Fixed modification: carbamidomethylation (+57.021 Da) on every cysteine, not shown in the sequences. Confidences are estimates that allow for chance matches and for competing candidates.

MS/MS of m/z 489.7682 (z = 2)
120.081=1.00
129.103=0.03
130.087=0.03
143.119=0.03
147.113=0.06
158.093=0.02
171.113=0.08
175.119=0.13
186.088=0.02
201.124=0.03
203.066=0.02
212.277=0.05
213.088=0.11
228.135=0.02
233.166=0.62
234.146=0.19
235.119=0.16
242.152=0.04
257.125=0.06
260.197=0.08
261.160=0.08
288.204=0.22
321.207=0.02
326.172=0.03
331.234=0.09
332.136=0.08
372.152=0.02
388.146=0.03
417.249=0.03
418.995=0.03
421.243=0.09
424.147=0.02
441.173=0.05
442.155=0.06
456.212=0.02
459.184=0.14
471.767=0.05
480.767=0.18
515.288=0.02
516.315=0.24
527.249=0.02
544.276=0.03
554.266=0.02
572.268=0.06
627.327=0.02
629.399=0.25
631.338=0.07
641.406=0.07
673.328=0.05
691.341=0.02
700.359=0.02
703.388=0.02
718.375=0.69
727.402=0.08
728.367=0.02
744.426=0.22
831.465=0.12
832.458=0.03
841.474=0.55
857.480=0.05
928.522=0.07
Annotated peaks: 120.081 is F immonium; 718.375 is y7; 233.166 is a2; 516.315 is y5; 480.767 is precursor-H2O 2+; 831.465 is y8; 331.234 is y3; 261.160 is b2; 260.197 is y2; 631.338 is y6; 147.113 is y1; 257.125 is internal GQA; 129.103 is y1-H2O; 130.087 is y1-NH3; 201.124 is internal LS; 388.146 is internal SDGQ; 700.359 is y7-H2O; 372.152 is internal DGQA; 186.088 is internal GQ; 158.093 is internal GQ-CO; 203.066 is internal SD
Peptide call: FLSDGQAIK (0.99)
Modified residues: none
Chemical formula: C44H71N11O14
Error: +3.7 ppm
Share of listed intensity explained: 52%
Protein: Glycine--tRNA ligase beta subunit (glyS, Q57EW1)
Location: 194-202
Species: Brucella abortus
Precursor neutral mass: 977.522 Da
Residues whose order the peaks leave open: G5-Q6
Probably co-isolated: HPDIVELR, 2+, precursor 489.77. Ions: 175.119 is y1; 235.119 is b2; 288.204 is y2; 417.249 is y3; 629.399 is y5; 691.341 is b6; 744.426 is y6; 841.474 is y7

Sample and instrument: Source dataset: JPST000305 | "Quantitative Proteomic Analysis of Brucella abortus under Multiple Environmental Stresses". Taxonomy: Brucella abortus. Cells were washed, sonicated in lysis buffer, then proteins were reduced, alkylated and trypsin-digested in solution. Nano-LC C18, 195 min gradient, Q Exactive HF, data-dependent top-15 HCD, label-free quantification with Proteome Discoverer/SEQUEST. Conditions of this sample: strain: 104-M; material: cells. Protein digestion was performed with trypsin.